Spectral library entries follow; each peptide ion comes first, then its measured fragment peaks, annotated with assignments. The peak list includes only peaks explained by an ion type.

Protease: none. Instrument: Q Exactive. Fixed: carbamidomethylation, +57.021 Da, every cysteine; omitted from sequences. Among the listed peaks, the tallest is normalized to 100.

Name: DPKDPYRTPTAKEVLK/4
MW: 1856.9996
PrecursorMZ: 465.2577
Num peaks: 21
147.113 54 y1
185.092 19 a2
195.077 7 b2-18
213.087 6 b2
260.197 30 y2
323.173 15 b3-18
341.182 100 b3
359.266 17 y3
417.225 13 PYR internal
436.501 58 y15(4+)
456.209 26 b4
468.272 84 y12(3+)
470.298 23 y4-18
488.308 37 y4
518.270 28 PYRT internal
549.315 13 y14(3+)
616.403 14 y5
653.387 9 y11(2+)
687.441 7 y6
701.906 42 y12(2+)
759.417 20 y13(2+)
Certainty: 0.99

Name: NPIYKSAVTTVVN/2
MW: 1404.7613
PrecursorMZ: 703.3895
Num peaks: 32
171.150 18 VV-28 internal
173.129 19 VT-28 internal
183.113 5 VT-18 internal
183.150 10 PI-28 internal
184.109 18 a2
195.077 5 b2-17
199.144 8 VV internal
201.123 28 VT internal
211.144 7 PI internal
212.103 27 b2
215.103 34 y2-17
232.129 100 y2
292.165 6 YK internal
307.177 10 b3-18
308.161 47 b3-17
325.188 96 b3
478.764 8 b9-18(2+)
488.252 28 b4
529.288 73 b10-18(2+)
538.295 11 b10(2+)
578.823 11 b11-18(2+)
616.348 7 b5
756.410 21 b7-18
774.418 9 b7
856.454 10 b8-17
873.485 55 b8
956.522 11 b9-18
974.531 26 b9
1057.569 51 b10-18
1075.585 48 b10
1156.637 19 b11-18
1174.645 23 b11
Certainty: 0.99

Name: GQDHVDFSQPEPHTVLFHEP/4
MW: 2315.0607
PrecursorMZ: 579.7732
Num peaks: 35
169.061 5 b2-17
186.088 5 b2
227.103 100 y2-18
352.162 18 DHV internal
382.173 9 y3
400.174 5 b7(2+)
410.179 8 a4
414.177 10 FHE internal
434.683 5 b8-18(2+)
438.173 14 b4
467.190 12 DHVD internal
481.249 32 y8-18(2+)
490.254 8 y8(2+)
509.248 10 a5
527.262 9 LFHE internal
529.775 24 y9-18(2+)
537.240 15 b5
538.781 27 y9(2+)
548.320 9 PHTVL internal
594.296 18 y10-18(2+)
634.261 8 b6-18
642.323 8 y5
651.828 17 y11(2+)
652.269 39 b6
695.390 12 PHTVLF internal
741.390 5 y6
771.343 12 a7
799.338 39 b7
842.441 8 y7
868.360 27 b8-18
886.370 14 b8
961.491 18 y8-18
1014.425 5 b9
1058.552 6 y9-18
1076.554 13 y9
Certainty: 0.99